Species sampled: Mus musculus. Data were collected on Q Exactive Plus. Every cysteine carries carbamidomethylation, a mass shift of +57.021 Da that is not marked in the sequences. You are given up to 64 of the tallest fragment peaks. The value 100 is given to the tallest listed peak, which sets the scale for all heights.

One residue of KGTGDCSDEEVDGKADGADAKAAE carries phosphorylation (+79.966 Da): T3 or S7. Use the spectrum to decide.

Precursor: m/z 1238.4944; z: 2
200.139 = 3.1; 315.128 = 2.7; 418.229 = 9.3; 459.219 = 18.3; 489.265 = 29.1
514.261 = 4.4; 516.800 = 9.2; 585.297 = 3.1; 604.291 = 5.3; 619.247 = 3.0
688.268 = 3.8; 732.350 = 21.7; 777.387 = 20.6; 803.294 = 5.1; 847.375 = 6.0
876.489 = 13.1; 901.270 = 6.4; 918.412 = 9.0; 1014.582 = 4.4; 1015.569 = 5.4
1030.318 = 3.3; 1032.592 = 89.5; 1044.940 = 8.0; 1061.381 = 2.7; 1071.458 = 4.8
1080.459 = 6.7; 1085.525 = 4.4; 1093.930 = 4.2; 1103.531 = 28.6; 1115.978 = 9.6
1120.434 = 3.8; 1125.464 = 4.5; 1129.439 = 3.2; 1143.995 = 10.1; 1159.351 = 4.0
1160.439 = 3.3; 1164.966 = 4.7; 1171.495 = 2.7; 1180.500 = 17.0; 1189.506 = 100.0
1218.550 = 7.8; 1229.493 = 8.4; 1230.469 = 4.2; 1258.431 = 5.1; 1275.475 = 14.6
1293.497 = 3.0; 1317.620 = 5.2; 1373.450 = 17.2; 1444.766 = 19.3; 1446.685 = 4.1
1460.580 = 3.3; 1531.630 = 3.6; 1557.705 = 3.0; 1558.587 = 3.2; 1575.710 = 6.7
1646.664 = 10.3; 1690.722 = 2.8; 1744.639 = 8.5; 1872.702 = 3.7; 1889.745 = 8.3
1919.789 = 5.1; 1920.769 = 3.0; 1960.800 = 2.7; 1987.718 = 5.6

The site that agrees with b5 at 459.219 and b6 at 619.247 is S7 and not T3. Modification site S7, peptide KGTGDCS[+79.9663]DEEVDGKADGADAKAAE.

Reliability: firm
What each peak is: 200.14 (int. KA), 315.13 (int. ADGA), 418.23 (y4), 459.22 (b5), 489.27 (y5), 604.29 (y6), 619.25 (b6), 688.27 (b7-H3PO4), 732.35 (y8), 803.29 (b8-H3PO4), 847.38 (y9), 901.27 (b8), 918.41 (y10), 1030.32 (b9), 1044.94 (b21-H3PO4^2), 1061.38 (b10-H3PO4), 1080.46 (b22-H3PO4^2), 1085.53 (y12-H2O), 1093.93 (b21^2), 1103.53 (y12), 1115.98 (b23-H3PO4^2), 1120.43 (b22-H2O^2), 1125.46 (y23-H3PO4^2), 1129.44 (b22^2), 1159.35 (b10), 1160.44 (b11-H3PO4), 1164.97 (b23^2), 1189.51 (p-H3PO4^2), 1218.55 (y13), 1229.49 (p-H2O^2), 1258.43 (b11), 1275.48 (b12-H3PO4), 1317.62 (y14), 1373.45 (b12), 1446.69 (y15), 1460.58 (b14-H3PO4), 1531.63 (b15-H3PO4), 1557.71 (y16-H2O), 1558.59 (b14), 1575.71 (y16), 1646.66 (b16-H3PO4), 1690.72 (y17), 1744.64 (b16), 1872.70 (b18), 1889.75 (b19-H3PO4), 1919.79 (y19-H3PO4), 1920.77 (y19-H3PO4+i), 1960.80 (b20-H3PO4), 1987.72 (b19)